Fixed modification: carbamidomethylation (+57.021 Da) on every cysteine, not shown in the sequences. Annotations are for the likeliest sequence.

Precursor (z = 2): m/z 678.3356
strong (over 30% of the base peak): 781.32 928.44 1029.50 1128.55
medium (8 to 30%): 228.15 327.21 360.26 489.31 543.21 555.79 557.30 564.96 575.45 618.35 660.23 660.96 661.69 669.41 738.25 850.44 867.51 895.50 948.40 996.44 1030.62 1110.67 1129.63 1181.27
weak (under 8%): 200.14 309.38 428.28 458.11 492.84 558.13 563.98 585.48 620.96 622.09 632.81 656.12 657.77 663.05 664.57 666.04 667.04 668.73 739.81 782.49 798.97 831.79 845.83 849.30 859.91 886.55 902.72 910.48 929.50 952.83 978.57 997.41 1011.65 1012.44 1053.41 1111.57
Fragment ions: y3 +GQR 360.26 | y4 +E 489.31 | y5 +E 618.35 | y6 +Y 781.32 | y7 +F 928.44 | y8 +T 1029.50 | y9 +V 1128.55 | y9^2 564.96 | b2 +NI 228.15 | b3 +V 327.21 | b4 +T 428.28 | b5 +F 575.45 | b6 +Y 738.25 | b7 +E 867.51 | b8 +E 996.44 | b9 +G 1053.41 | y7-H2O 910.48 | y9-H2O^2 555.79 | b5-H2O 557.30 | b7-NH3 850.44 | b8-H2O 978.57 | a2 200.14 | prec-H2O^2 669.41 | b5-H2O M+1 558.13 | y6 M+1 782.49 | y7 M+1 929.50 | b8 M+1 997.41 | y8 M+1 1030.62 | y9 M+1 1129.63
Best hit: NIVTFYEEGQR
Conf.: 99%
Molecular formula: C60H90N16O20; Theoretical neutral mass: 1354.6517 Da; Error: +3.6 ppm; Matched intensity: 70%; From protein: H(+)-transporting two-sector ATPase (Tb04.5E12.370, Q580D6); Taxon: Trypanosoma brucei; Observed mass: 1354.657 Da

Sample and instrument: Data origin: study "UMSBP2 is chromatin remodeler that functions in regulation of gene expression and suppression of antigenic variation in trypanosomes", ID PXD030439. The sample derives from Trypanosoma brucei. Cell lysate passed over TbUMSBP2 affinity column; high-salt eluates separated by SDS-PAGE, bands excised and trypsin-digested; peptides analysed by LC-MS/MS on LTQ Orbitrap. Recorded for this sample: material: cell lysate; treatment: affinity pull-down with TbUMSBP2 bait; extract: high-salt eluate, SDS-PAGE gel band, tryptic digest. Protease used: trypsin. MS2 spectra: CID, acquired on LTQ Orbitrap. Fragment masses are of low resolution, good to about 0.5 m/z.